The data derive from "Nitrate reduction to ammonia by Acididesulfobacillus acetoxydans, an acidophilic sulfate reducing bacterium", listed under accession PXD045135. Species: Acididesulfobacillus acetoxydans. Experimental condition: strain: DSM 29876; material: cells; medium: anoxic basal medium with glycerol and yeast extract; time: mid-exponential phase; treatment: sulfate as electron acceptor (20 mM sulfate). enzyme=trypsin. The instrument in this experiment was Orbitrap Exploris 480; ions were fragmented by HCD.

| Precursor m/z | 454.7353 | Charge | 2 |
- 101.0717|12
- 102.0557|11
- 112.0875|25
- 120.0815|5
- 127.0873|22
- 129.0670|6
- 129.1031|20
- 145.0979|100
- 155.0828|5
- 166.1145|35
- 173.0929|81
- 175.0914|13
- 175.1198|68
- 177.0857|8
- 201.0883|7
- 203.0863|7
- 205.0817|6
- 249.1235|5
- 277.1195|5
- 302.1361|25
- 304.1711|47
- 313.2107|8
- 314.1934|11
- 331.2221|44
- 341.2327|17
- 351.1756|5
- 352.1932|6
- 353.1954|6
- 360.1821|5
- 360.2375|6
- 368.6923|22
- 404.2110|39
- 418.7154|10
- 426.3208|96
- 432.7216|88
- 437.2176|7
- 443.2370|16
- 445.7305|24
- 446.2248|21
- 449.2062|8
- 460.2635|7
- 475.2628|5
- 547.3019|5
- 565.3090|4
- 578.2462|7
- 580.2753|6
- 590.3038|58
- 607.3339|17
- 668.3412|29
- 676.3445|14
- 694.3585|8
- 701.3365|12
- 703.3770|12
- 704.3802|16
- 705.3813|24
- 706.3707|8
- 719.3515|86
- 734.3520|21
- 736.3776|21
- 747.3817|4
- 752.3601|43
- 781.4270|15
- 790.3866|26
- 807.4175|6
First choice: TAEFERR
Chance of being right: 99%
Calculated mass: 907.4512 Da
Precursor error: +5.4 ppm
Bond coverage: 6 of 6
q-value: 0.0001
Protein match: DegT/DnrJ/EryC1/StrS aminotransferase family (DEACI_0248, A0A8S0WDW4)
Position in protein: 37-43
Observed mass: 907.456 Da
Residues whose order the peaks leave open: none
Identified fragments:
a(2)+ 145.0979
y(5)-NH3+ 719.3515
b(2)+ 173.0929
y(1)+ 175.1198
y(4)-NH3+ 590.3038
y(4)++ 304.1711
y(2)+ 331.2221
y(6)++ 404.2110
y(6)-NH3+ 790.3866
b(3)+ 302.1361
imm. R-NH3 112.0875
p-H2O++ 445.7305
y(5)++ 368.6923
y(5)+ 736.3776
b(6)+ 734.3520
p-NH3++ 446.2248
y(4)+ 607.3339
y(3)-NH3+ 443.2370
y(2)-NH3+ 314.1934
imm. E 102.0557
b(4)+ 449.2062
y(2)-H2O+ 313.2107
y(3)+ 460.2635
b(5)+ 578.2462
int. AE 201.0883
y(6)+ 807.4175
b(2)-H2O+ 155.0828
imm. F 120.0815
int. EF 277.1195
int. EF-CO 249.1235
y(5)-NH3++ 360.1821